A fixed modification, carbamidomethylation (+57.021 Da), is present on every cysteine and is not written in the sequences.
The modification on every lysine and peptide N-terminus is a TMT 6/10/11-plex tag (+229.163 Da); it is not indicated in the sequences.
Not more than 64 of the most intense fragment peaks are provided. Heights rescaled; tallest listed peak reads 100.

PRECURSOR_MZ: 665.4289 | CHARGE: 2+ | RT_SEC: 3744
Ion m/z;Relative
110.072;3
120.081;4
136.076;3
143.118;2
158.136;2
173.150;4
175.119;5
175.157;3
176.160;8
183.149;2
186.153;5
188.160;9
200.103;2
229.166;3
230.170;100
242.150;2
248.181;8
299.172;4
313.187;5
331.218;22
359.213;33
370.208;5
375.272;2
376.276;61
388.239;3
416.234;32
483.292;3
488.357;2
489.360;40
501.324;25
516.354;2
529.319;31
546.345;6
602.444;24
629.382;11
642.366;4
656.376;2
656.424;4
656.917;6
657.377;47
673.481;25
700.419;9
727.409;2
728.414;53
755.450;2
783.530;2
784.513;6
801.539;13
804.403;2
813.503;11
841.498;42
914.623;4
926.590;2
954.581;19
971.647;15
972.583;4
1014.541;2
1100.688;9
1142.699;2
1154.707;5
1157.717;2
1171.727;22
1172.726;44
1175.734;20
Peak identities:
200.103: QA internal
230.170: whole tag
242.150: LQ internal
299.172: GLQ internal
313.187: LQA internal
331.218: a1
359.213: b1
370.208: GLQA internal
376.276: y1
388.239: a2
416.234: b2
489.360: y2
501.324: a3
529.319: b3
602.444: y3
629.382: a4
656.424: precursor-H2O++
656.917: precursor-NH3++
657.377: b4
673.481: y4
700.419: a5
728.414: b5
784.513: y5-NH3
801.539: y5
813.503: a6
841.498: b6
914.623: y6
926.590: a7
954.581: b7
971.647: y7
Hits:
1. EGLQALLK | 99%
Modified residues: only the fixed ones
Chemical formula: C55[13C]8H110N12[15N]2O16
Theoretical neutral mass: 1328.8433 Da
Error: -0.1 ppm
Share of listed intensity explained: 77%
Cleavages seen: 7 of 7
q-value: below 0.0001
Species: Synechococcus elongatus
Observed mass: 1328.843 Da
Residues whose order the peaks leave open: none

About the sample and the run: Taxonomy: Synechococcus elongatus PCC 7942 = FACHB-805. Conditions of this sample: strain: PCC 7942. The proteins underwent trypsin digestion. MS used: Q Exactive HF.